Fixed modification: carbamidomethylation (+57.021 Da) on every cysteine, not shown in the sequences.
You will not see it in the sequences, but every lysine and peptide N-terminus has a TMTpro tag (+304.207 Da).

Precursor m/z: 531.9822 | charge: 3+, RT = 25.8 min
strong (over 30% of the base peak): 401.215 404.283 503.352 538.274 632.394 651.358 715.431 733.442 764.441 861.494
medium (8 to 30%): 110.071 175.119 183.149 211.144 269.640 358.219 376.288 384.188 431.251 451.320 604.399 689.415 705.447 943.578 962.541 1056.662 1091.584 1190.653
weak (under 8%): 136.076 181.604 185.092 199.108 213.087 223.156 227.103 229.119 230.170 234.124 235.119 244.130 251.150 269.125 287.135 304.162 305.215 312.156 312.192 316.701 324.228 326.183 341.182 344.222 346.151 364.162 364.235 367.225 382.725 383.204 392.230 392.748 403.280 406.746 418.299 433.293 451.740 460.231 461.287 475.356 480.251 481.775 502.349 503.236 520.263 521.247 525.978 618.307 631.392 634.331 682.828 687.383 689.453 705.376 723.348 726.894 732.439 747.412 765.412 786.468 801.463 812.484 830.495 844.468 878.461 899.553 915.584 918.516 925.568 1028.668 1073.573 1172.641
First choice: VVETPLLHPER (firm, 99%)
Mods: only the fixed ones | Formula: C66[13C]7H121N17[15N]2O20 | Intensity explained: 88% | Backbone bonds with an ion: 10 of 10 | From protein: 26S proteasome regulatory subunit 7 (Psmc2, P46471) | Position in protein: 190-200 | Protein's organism: Mus musculus | Residues whose order the peaks leave open: none
Fragment matches: 110.071 Imm-H; 175.119 y1; 183.149 int PL-CO; 199.108 int TP; 211.144 int PL; 223.156 int LH-CO; 227.103 int PE; 229.119 int VE; 235.119 int HP; 251.150 int LH; 269.640 y4 2+; 287.135 y2-NH3; 304.162 y2; 305.215 whole tag; 312.192 int TPL; 324.228 int PLL; 326.183 y5 2+; 346.151 int HPE-H2O; 364.162 int HPE; 364.235 int LLH; 376.288 a1; 382.725 y6 2+; 383.204 y3-H2O; 384.188 y3-NH3; 401.215 y3; 404.283 b1; 431.251 y7 2+; 461.287 int PLLH; 475.356 a2; 481.775 y8 2+; 503.352 b2; 520.263 y4-H2O; 521.247 y4-NH3; 525.978 parent-H2O 3+; 538.274 y4; 604.399 a3; 632.394 b3; 634.331 y5-NH3; 651.358 y5; 687.383 int PLLHPE; 705.447 a4; 715.431 b4-H2O; 733.442 b4; 747.412 y6-NH3; 764.441 y6; 812.484 b5-H2O; 830.495 b5; 844.468 y7-NH3; 861.494 y7; 915.584 a6; 925.568 b6-H2O; 943.578 b6; 962.541 y8; 1028.668 a7; 1056.662 b7; 1073.573 y9-H2O; 1091.584 y9; 1172.641 y10-H2O; 1190.653 y10

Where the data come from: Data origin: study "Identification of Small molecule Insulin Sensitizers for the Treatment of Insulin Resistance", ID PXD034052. The biological material was derived from Mus musculus. The sample: multiplex: pooled TMTpro-16plex channels of mixed experimental conditions. Peptides were produced with trypsin as the protease. Spectra were recorded on Orbitrap Eclipse using HCD fragmentation.